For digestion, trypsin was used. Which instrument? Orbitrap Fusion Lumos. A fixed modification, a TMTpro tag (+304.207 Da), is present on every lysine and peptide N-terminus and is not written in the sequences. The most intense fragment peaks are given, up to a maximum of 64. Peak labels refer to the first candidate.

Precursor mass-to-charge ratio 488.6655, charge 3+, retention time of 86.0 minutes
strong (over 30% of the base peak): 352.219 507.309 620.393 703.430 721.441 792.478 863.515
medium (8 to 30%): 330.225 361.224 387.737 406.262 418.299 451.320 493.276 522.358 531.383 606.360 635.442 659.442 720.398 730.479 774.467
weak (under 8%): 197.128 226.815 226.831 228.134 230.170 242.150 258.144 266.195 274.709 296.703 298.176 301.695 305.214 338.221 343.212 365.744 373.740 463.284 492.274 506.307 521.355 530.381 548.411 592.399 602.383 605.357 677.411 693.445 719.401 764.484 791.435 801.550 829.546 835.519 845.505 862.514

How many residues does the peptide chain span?
Residues: 8.

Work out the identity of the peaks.
451.320: y1 +K | 522.358: y2 +A | 635.442: y3 +L | 418.299: b1 +L | 531.383: b2 +L | 659.442: b3 +Q | 730.479: b4 +A | 829.546: b5 +V | 801.550: a5 | 305.214: whole tag

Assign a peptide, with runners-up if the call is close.
LLQAVLAK (very high, 99%)

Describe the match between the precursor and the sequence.
Error in ppm: +1.0 (calculated m/z 488.6650).

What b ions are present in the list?
b1, b2, b3, b4 and b5.

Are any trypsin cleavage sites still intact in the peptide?
It has none.

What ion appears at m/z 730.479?
Ion: b4. m/z: 730.479. Corresponds to the first 4 residues (LLQA), charge 1+.